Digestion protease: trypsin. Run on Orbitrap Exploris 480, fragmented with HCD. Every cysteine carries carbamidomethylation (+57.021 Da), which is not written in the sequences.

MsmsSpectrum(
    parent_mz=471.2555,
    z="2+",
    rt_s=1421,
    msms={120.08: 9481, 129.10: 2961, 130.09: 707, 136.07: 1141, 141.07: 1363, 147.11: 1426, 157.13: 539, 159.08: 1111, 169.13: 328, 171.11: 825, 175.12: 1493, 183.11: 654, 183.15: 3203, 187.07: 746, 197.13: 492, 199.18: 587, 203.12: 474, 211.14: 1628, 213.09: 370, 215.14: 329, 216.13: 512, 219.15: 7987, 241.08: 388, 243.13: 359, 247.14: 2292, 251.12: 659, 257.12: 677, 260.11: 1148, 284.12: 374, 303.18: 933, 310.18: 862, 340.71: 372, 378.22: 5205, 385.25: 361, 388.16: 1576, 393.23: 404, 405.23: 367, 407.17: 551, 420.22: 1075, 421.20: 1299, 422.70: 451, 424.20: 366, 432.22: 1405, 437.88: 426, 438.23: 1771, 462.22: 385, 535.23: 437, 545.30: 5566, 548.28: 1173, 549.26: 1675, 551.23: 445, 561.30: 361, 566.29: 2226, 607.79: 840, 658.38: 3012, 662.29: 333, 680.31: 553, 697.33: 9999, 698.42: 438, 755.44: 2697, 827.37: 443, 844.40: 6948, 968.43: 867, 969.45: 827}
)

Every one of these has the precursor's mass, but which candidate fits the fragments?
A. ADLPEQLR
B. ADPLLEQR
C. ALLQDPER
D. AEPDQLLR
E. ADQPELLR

Select B (ADPLLEQR).

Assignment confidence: 0.99
Interpreted peaks:
159.08,a2
175.12,y1
187.07,b2
284.12,b3
303.18,y2
378.22,y6 2+
432.22,y3
545.30,y4
658.38,y5
755.44,y6